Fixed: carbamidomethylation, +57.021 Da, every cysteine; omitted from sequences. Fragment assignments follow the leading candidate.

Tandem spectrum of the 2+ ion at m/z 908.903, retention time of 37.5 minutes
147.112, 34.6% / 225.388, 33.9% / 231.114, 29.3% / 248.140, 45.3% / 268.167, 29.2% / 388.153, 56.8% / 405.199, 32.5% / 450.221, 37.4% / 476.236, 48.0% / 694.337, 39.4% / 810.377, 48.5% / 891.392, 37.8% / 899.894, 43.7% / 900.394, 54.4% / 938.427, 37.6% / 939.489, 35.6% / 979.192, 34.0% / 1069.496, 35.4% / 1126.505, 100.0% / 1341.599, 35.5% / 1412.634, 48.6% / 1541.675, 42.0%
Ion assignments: y(11) 1126.505, b(3)-NH3 388.153, parent-NH3^2 900.394, y(14) 1412.634, y(8) 810.377, a(2) 248.140, parent-H2O^2 899.894, y(15) 1541.675, y(9) 938.427, y(4) 450.221, y(13) 1341.599, y(10) 1069.496, y(1) 147.112
Proposed peptide: QFEANTGMQTTSADSTK
Confidence: confident, 99%
Also possible: none found
Calculated monoisotopic mass: 1815.7945 Da; Share of listed intensity explained: 66%; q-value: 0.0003; Organism: Solanum lycopersicum; Neutral mass: 1815.791 Da; Stretches of unproven order: Q1-F2, N5-T6, T10-A13, D14-T16

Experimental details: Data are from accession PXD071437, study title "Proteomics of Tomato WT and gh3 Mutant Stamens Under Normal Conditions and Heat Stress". The biological source of the sample is Solanum lycopersicum. Sample conditions: strain: Micro-Tom; material: stamens from 10 mm floral buds. Proteolytic enzyme: trypsin. The instrument used was Q Exactive.